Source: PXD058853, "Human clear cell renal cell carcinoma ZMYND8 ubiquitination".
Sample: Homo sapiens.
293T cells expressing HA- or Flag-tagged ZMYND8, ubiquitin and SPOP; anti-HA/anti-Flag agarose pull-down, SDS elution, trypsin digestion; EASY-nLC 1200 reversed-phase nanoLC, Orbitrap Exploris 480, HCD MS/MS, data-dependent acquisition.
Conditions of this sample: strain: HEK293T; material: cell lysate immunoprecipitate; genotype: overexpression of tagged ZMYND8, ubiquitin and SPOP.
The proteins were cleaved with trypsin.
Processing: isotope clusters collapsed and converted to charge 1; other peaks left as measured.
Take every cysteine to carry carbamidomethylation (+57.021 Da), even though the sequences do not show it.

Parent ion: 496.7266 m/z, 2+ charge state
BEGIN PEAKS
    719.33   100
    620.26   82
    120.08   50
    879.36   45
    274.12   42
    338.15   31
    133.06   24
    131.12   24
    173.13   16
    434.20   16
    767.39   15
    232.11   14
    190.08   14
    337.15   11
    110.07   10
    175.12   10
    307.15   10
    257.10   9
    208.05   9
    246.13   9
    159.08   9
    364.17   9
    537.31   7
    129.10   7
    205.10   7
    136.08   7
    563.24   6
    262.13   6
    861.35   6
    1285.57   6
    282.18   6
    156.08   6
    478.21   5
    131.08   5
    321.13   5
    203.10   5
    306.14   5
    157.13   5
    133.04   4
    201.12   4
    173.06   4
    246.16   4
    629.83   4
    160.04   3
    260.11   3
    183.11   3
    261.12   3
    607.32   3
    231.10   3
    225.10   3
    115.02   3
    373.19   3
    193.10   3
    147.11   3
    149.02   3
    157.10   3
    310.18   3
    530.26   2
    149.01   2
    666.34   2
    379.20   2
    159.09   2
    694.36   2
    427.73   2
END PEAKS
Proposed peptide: ICVGESGDR, confident, 99%
Calculated mass: 991.4393 Da; Precursor mass error: -0.7 ppm; Cleavages seen: 6 of 8; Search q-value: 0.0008; Protein match: Large ribosomal subunit protein uL5 (RPL11, P62913); Measured neutral mass: 991.439 Da; Termini: one end was not made by the enzyme
Fragment assignments:
mz,ion
129.10,int(VG-CO)
133.04,C(cam) immonium
157.10,int(VG)
173.06,int(GD)
175.12,y1
232.11,int(CV-CO)
246.13,a2
260.11,int(CV)
274.12,b2
373.19,b3
434.20,y4
563.24,y5
620.26,y6
719.33,y7
861.35,y8-H2O
879.36,y8